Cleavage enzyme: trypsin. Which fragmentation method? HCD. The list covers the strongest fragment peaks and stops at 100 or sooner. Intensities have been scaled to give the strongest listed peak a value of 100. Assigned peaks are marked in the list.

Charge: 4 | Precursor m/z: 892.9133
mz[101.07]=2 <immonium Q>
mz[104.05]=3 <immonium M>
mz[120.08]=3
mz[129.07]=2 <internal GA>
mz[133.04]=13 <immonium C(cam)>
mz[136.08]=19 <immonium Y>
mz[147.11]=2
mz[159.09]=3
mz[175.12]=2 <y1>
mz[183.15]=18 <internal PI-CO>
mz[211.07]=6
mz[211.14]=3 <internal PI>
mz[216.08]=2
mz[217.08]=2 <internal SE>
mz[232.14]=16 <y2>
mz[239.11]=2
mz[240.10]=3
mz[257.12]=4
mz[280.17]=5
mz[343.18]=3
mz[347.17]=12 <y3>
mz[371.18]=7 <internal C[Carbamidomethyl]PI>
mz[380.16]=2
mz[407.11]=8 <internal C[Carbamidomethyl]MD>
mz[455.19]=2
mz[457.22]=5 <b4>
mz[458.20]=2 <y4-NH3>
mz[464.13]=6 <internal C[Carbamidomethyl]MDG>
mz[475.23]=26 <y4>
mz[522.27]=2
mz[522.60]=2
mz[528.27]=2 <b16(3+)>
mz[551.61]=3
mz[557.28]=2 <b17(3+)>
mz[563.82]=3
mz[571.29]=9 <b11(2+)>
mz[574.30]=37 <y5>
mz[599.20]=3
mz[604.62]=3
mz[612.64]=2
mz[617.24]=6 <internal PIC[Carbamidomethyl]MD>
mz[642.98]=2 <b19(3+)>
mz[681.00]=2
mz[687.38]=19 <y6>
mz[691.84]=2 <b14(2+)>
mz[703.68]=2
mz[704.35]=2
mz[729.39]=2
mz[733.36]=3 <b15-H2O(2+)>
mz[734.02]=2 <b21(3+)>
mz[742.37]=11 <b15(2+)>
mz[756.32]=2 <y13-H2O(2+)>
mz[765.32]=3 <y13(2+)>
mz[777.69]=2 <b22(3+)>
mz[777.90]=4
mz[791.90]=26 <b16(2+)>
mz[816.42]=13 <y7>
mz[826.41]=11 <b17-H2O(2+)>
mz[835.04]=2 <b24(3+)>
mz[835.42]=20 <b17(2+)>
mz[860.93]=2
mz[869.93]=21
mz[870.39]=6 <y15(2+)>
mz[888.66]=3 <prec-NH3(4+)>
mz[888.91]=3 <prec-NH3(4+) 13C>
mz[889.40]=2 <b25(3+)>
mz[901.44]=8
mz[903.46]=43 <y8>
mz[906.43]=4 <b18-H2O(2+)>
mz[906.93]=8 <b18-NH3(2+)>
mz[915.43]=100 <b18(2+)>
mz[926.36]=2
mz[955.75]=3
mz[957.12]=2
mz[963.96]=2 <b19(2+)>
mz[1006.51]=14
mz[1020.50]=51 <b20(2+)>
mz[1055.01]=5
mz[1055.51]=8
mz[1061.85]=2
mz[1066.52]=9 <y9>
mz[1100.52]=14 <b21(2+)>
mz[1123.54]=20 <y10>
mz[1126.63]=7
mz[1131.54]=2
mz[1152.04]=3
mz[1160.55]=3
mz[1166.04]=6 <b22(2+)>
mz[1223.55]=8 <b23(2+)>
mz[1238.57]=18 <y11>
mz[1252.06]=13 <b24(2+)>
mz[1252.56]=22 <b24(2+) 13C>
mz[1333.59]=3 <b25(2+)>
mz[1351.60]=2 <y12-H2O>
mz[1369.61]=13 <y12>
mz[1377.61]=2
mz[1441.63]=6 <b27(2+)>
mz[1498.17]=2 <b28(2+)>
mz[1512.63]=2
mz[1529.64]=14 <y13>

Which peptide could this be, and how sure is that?
NARDEGATGLRPSGTVSC[Carbamidomethyl]PIC[Carbamidomethyl]MDGYSEIVQN[Deamidated]GR
Assignment confidence: confident